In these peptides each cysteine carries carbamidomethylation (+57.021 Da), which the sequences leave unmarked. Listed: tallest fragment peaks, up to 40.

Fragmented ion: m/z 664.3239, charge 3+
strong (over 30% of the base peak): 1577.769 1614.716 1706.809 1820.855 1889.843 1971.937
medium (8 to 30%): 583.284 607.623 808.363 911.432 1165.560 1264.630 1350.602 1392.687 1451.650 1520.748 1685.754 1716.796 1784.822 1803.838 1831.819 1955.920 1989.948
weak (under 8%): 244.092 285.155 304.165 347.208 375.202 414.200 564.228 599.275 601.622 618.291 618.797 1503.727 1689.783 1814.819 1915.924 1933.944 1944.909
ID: GLNEGQQVGYELEQDRR (99%)
PTMs: none | Molecular formula: C82H131N27O31 | Theoretical neutral mass: 1989.9504 Da | Precursor mass error: -0.3 ppm | Explained intensity: 55% | Taxon: Caulobacter vibrioides | Precursor neutral mass: 1989.950 Da
Assigned peaks:
mz,ion
1820.855,y15+
1577.769,y13+
1706.809,y14+
1392.687,y11+
1165.560,y9+
1803.838,y15-NH3+
1264.630,y10+
1520.748,y12+
583.284,y9++
607.623,y15+++
414.200,b4+
1689.783,y14-NH3+
285.155,b3+
1933.944,y16+
244.092,int NE
1503.727,y12-NH3+
1915.924,y16-H2O+
599.275,b6+
Likely interfering peptide: VGFAYTDTDRENYNPAR [z=3] - b3+ 304.165, b4+ 375.202, y11+ 1350.602, y12+ 1451.650, y13+ 1614.716, y14+ 1685.754, y16+ 1889.843

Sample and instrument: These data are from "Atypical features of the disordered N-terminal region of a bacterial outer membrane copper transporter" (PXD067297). Sample source (organism): Caulobacter vibrioides NA1000. Sample details: strain: NA1000; medium: PYE. Peptides were produced with trypsin as the protease. Mass spectrometer: timsTOF Pro.